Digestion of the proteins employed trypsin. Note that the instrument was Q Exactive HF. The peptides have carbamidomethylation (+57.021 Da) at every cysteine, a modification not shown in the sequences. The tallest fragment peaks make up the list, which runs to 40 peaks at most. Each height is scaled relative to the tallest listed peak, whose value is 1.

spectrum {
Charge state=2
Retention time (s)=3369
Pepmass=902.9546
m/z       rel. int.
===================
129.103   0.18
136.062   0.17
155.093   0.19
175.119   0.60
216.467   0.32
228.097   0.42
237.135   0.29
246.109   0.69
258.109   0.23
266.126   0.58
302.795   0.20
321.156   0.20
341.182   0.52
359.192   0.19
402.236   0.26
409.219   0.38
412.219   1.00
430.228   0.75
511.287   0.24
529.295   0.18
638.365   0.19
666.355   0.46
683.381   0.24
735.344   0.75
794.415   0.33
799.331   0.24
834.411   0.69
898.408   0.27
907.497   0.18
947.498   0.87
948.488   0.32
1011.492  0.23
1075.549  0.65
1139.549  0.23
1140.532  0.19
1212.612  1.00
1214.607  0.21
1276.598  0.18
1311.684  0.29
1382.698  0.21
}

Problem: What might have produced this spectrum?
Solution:
- SGTLAVHQIVGM[+15.9949]GEAYR: near certain

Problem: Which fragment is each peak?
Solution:
412.22: b5-H2O
1212.61: y11-CH4SO
947.50: y9-CH4SO
430.23: b5
735.34: y7-CH4SO
834.41: y8-CH4SO
246.11: b3
1075.55: y10-CH4SO
175.12: y1
266.13: internal HQ
341.18: b4-H2O
666.36: b7
228.10: b3-H2O
409.22: y3
794.42: b8
1311.68: y12-CH4SO
237.14: internal VH
898.41: y8
402.24: a5
799.33: y7
511.29: b6-H2O
258.11: internal GEA
1139.55: y10
1011.49: y9
321.16: y2-NH3
638.37: a7
359.19: b4
1276.60: y11
529.30: b6
907.50: b9